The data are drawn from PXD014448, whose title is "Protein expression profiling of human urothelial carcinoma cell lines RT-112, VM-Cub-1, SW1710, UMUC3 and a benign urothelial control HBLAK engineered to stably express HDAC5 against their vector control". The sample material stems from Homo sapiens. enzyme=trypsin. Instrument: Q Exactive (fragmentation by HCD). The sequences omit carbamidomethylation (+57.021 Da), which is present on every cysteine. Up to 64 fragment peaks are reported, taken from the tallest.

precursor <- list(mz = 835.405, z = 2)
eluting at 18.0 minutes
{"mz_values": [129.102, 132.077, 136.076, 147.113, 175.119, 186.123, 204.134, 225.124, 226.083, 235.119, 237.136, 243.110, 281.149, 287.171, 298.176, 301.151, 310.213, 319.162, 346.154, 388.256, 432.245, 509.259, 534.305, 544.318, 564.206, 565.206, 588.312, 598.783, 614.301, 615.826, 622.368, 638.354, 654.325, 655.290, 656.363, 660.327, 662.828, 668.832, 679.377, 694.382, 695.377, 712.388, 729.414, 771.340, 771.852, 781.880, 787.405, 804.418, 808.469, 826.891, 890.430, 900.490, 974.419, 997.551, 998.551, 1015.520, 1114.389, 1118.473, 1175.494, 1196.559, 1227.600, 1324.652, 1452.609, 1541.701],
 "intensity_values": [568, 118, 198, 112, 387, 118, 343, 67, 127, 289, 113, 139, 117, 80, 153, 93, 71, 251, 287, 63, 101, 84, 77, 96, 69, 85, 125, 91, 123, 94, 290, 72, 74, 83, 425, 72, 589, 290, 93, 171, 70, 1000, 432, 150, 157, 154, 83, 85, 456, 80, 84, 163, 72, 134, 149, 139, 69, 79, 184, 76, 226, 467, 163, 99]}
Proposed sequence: KGCPPDDIENPRGSK, very high, 99%
Modified residues: only the fixed ones
Chemical formula: C68H112N22O25S
Calculated monoisotopic mass: 1668.7890 Da
Bonds covered: 9 of 14
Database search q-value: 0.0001
From protein: Integrin beta-1 (ITGB1, P05556)
Position in protein: 73-87
Species: Homo sapiens
Precursor neutral mass: 1668.795 Da
Fragment assignments:
mz,ion
129.102,y1-H2O+
147.113,y1+
186.123,b2+
346.154,b3+
544.318,y5+
614.301,y11++
655.290,b6+
662.828,y12++
787.405,y7+
826.891,parent-NH3++
900.490,y8+
1015.520,y9+
1227.600,y11+
1324.652,y12+
1541.701,y14+